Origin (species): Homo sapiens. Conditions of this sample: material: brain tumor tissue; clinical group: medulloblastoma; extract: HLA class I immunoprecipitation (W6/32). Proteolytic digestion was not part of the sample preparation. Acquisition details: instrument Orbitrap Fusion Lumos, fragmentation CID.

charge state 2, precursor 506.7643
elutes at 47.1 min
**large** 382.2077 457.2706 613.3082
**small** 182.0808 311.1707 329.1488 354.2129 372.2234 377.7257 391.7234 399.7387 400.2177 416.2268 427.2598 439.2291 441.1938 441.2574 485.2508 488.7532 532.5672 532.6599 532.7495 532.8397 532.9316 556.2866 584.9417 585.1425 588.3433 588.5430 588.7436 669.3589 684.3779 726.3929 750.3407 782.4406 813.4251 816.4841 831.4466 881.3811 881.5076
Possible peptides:
1. AGASLGARFY, high, 99%
Modifications: none; Calculated mass: 1011.5138 Da; Error: +0.3 ppm; Matched intensity: 51%; Cleavages seen: 7 of 9; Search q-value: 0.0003; Protein's organism: Homo sapiens
Peak assignments: y1 = 182.0808; y2 = 329.1488; y3 = 485.2508; y4 = 556.2866; y5 = 613.3082; y6 = 726.3929; y7 = 813.4251; b5 = 400.2177; b8 = 684.3779; b9 = 831.4466; b9^2+ = 416.2268; b5-H2O = 382.2077; b6-H2O = 439.2291; a5 = 372.2234
Likely also present: VPQDTKLVL (2+), giving b6 = 669.3589; b7 = 782.4406; y7 = 816.4841; b8 = 881.5076